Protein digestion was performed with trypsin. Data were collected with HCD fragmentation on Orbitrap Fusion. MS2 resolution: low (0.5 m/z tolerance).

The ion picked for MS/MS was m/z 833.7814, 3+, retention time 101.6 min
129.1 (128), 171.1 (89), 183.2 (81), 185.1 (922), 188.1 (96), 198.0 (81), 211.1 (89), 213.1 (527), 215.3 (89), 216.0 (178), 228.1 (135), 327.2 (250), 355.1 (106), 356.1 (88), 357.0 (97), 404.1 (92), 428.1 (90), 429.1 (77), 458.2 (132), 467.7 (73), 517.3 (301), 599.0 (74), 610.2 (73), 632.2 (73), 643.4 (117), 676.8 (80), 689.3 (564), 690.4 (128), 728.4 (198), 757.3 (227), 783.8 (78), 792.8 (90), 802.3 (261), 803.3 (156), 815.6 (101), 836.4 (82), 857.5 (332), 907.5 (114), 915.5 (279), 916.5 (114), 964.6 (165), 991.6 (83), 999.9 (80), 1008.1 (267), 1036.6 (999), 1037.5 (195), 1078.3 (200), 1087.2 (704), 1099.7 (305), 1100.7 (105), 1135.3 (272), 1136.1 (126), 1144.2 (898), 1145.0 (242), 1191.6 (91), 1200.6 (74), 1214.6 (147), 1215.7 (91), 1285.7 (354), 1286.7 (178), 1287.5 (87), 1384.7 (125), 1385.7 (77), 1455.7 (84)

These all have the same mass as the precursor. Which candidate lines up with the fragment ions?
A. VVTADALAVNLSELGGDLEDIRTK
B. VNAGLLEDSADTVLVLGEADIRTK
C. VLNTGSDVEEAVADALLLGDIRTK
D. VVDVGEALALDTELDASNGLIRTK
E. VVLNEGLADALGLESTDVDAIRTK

Select C (VLNTGSDVEEAVADALLLGDIRTK). Matched b and y fragment ions: 6 for A, 6 for B, 25 for C, 6 for D and 5 for E.

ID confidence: 99%
Explained peaks:
- y1-H2O+, 129.1
- a2+, 185.1
- b2+, 213.1
- b3+, 327.2
- y3+, 404.1
- b4+, 428.1
- y8++ or b9++, 458.2
- y4+, 517.3
- y5+, 632.2
- b13++ or y12++, 643.4
- y6+, 689.3
- y6+ 13C, 690.4
- y14++, 728.4
- b16++ or y15++, 792.8
- y7+, 802.3
- y7+ 13C, 803.3
- y16++, 857.5
- y8+ or b9+, 915.5
- y18++, 964.6
- y19++, 1008.1
- y20++, 1036.6
- y21++, 1087.2
- y10+, 1099.7
- y10+ 13C, 1100.7
- y22++, 1144.2
- y23-H2O++, 1191.6
- y23++, 1200.6
- y11+, 1214.6
- y11+ 13C, 1215.7
- y12+, 1285.7
- y12+ 13C, 1286.7
- y13+, 1384.7
- y13+ 13C, 1385.7
- y14+, 1455.7